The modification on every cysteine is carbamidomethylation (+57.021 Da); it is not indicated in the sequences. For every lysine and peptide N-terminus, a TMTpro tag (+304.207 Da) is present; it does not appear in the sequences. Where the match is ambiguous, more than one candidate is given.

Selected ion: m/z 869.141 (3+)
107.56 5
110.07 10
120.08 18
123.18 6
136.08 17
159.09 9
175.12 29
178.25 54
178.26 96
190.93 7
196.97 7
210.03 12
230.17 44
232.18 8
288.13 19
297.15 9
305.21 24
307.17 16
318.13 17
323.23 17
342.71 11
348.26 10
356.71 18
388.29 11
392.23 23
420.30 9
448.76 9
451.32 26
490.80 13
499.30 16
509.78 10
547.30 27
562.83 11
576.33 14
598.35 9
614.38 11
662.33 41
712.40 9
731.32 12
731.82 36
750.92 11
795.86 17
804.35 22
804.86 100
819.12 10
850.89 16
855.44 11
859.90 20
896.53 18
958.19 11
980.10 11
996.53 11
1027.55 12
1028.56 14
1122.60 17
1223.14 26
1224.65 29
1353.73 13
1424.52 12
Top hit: GHNVALWAVSDKGDVLCR 99%
Formula: C102[13C]14H187N29[15N]4O32S; Calculated mass: 2604.4092 Da; Intensity explained: 28%; Bond coverage: 11 of 17; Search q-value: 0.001; Residues the ladder does not order: W7-V9, S10-D11, K12-G13, V15-C17
Peak annotations: 175.12 is y1 | 547.30 is y4 | 662.33 is y5 | 576.33 is y7^2 | 1353.73 is y9 | 855.44 is y12^2 | 1122.60 is y17^2 | 499.30 is b2 | 307.17 is b3^2 | 712.40 is b4 | 356.71 is b4^2 | 392.23 is b5^2 | 896.53 is b6 | 448.76 is b6^2 | 318.13 is y2-NH3 | 110.07 is H immonium | 159.09 is W immonium | 305.21 is tag ion

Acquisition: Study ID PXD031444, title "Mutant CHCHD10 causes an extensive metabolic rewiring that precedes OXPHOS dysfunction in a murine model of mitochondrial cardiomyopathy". The origin of the sample is Mus musculus. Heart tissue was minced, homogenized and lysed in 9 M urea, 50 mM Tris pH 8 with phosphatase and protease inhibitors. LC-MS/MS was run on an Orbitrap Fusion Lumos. Sample details: material: heart. The protein sample was treated with trypsin for digestion. Acquired on Orbitrap Fusion Lumos with HCD.